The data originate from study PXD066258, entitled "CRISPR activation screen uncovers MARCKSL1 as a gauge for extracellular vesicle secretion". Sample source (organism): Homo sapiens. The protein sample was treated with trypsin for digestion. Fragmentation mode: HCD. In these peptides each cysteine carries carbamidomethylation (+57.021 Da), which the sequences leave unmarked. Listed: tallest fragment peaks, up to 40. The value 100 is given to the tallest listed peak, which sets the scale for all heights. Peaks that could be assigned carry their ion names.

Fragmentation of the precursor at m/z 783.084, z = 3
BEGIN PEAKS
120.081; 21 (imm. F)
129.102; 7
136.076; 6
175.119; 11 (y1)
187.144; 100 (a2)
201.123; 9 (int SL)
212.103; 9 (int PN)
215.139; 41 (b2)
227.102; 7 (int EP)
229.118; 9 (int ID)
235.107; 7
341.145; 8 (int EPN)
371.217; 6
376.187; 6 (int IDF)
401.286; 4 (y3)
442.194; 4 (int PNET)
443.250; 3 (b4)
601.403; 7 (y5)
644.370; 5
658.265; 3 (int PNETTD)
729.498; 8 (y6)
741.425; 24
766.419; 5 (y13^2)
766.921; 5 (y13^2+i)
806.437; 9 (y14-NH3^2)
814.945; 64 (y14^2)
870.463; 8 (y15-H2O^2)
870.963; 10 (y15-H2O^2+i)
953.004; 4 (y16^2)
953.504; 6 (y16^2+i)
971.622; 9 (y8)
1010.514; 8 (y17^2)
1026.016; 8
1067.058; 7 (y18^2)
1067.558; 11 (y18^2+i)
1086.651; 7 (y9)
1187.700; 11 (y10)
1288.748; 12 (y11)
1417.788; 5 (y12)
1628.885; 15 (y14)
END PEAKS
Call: TIIDFEPNETTDLEKSLLIR
Probability: 0.99
Other contenders: none close
Modifications: none; Matched intensity: 88%; Bond coverage: 14 of 19; Protein: Probable helicase with zinc finger domain (HELZ, P42694); Position in protein: 412-431; Measured neutral mass: 2346.230 Da; Order not shown by the fragments: T1-I2, F5-E6, L13-E14, S16-L17